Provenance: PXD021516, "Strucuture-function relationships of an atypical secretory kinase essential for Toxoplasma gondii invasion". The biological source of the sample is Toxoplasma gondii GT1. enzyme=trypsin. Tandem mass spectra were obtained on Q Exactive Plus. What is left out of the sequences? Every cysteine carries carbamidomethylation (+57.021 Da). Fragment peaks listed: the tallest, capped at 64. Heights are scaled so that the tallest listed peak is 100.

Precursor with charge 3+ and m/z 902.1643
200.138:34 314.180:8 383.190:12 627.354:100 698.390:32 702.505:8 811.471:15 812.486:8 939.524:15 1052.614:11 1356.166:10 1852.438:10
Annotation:
  627.35 y7
  200.14 a2
  698.39 y8
  811.47 y9
  939.52 y10
  383.19 internal PGVE
  1052.61 y11
  314.18 y7^2
Possible sequences:
- NIPGVELCKVDSLNLLQLAPGGALGR [60%]
- none of these [40%]
Measured neutral mass: 2703.471 Da